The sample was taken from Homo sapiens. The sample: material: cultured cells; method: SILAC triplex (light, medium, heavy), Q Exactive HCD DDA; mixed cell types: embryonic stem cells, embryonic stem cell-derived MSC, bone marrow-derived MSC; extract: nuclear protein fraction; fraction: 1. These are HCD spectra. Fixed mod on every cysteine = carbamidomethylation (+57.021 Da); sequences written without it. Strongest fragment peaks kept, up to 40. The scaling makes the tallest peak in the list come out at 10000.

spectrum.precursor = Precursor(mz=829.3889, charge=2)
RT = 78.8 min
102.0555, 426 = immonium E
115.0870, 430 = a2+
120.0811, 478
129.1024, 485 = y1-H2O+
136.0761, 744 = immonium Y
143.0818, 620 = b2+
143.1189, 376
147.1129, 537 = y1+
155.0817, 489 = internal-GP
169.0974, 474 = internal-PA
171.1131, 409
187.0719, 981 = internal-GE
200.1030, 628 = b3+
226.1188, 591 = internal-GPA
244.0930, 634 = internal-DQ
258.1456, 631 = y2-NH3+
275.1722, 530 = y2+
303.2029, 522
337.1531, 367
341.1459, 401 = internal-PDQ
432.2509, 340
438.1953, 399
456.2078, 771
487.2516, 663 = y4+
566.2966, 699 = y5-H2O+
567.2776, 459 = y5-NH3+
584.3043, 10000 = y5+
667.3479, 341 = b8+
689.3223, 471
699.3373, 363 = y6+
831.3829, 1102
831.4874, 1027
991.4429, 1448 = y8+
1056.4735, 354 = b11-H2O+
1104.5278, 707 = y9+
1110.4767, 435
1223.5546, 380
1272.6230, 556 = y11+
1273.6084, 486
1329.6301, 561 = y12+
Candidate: AAGEGPALYEDPPDQK 99%
Modified residues: none
Molecular formula: C72H108N18O27
Calculated mass: 1656.7631 Da
Share of listed intensity explained: 77%
From protein: DNA repair nuclease/redox regulator APEX1 (APEX1, P27695)
Measured neutral mass: 1656.763 Da